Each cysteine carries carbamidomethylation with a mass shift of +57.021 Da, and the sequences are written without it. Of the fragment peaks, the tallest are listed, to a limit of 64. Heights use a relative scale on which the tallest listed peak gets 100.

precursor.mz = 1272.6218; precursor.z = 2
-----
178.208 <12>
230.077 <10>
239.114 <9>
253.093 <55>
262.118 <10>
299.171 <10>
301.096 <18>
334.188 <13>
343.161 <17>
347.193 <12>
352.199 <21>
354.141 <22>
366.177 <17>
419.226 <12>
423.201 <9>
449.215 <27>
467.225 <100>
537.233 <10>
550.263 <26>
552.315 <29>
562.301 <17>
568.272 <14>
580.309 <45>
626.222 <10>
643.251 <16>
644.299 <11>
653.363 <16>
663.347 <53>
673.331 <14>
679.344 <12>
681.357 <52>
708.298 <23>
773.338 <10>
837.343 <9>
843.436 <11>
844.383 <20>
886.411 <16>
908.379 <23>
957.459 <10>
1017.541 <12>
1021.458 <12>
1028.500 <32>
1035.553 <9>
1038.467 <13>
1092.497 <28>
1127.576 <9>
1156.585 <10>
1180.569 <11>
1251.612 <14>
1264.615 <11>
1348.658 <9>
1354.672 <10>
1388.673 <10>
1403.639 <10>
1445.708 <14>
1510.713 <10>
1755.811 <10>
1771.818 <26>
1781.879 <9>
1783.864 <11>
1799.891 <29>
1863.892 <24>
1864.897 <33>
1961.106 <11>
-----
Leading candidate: LTHDLTPGTVGNFVALAEGNM[+15.9949]ENK (0.90)
Modified residues: oxidation on M21
Molecular formula: C109H174N30O38S
Mass error: -1.4 ppm
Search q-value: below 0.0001
Organism: Flavobacterium johnsoniae
Observed mass: 2543.229 Da
Peaks accounted for: 537.233 y4+, 708.298 y6+, 837.343 y7+, 908.379 y8+, 1021.458 y9+, 1092.497 y10+, 1863.892 y18+, 352.199 b3+, 467.225 b4+, 580.309 b5+, 681.357 b6+, 1035.553 b10+, 644.299 y6-CH4SO+, 773.338 y7-CH4SO+, 844.383 y8-CH4SO+, 957.459 y9-CH4SO+, 1028.500 y10-CH4SO+, 1127.576 y11-CH4SO+, 1388.673 y13-CH4SO+, 1445.708 y14-CH4SO+, 1799.891 y18-CH4SO+, 334.188 b3-H2O+, 449.215 b4-H2O+, 562.301 b5-H2O+, 663.347 b6-H2O+, 1017.541 b10-H2O+, 552.315 a5+, 653.363 a6+, 239.114 int TH, 253.093 int HD, 262.118 int NF, 354.141 int THD, 366.177 int HDL, 1864.897 y18+ M+1

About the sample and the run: The sample was sourced from Flavobacterium johnsoniae UW101. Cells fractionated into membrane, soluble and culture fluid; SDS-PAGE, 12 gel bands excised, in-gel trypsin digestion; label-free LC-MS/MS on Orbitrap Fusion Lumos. Experimental condition: strain: UW101; extract: SDS-PAGE gel bands, trypsin digest. Digest: trypsin. Spectra from Orbitrap Fusion Lumos.